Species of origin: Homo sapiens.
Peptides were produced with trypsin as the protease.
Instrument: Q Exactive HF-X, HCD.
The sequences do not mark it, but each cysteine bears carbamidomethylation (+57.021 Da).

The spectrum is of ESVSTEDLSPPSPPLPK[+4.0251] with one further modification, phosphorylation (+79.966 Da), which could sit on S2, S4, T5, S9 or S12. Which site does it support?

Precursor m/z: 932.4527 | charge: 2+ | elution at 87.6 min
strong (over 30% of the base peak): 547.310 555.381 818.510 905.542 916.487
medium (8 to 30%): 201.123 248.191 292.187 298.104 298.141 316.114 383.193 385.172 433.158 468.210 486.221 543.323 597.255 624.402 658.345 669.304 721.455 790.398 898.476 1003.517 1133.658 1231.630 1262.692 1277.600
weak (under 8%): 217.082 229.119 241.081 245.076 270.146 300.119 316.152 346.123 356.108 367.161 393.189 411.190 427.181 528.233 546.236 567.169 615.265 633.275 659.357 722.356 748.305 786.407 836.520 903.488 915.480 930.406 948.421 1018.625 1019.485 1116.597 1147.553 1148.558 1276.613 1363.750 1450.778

Compatible with y(8) at 916.487 and b(9) at 948.421: S12. Not compatible: S9. The signal assigned to y(8) at 916.487, y(9) at 1003.517 and y(11) at 1231.630 is compatible with S12 and not with T5. Fits S12, not S4: y(8) at 916.487, y(9) at 1003.517 and y(11) at 1231.630. The location is S12: ESVSTEDLSPPS[+79.9663]PPLPK[+4.0251].

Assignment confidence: secure, 99%
Fragment ions: y(8) (916.487), y(5) (555.381), y(8)-H3PO4 (818.510), y(9)-H3PO4 (905.542), y(9) (1003.517), LS internal (201.123), y(6)-H3PO4 (624.402), b(3)-H2O (298.141), y(2) (248.191), PPS[+79.9663]PPL internal (669.304), STED internal (433.158), y(11)-H3PO4 (1133.658), y(7)-H3PO4 (721.455), y(8)-H2O (898.476), y(11) (1231.630), y(12)-H3PO4 (1262.692), b(5)-H2O (486.221), b(4)-H2O (385.172), y(10) (1116.597), b(2) (217.082), b(6)-H2O (615.265), DL internal (229.119), y(14)-H3PO4 (1450.778), TED internal (346.123), y(13)-H3PO4 (1363.750), b(7) (748.305), y(13)-H2O++ (722.356), ED internal (245.076), b(3) (316.152), b(9)-H2O (930.406), b(9) (948.421), b(6) (633.275), y(10)-H3PO4 (1018.625)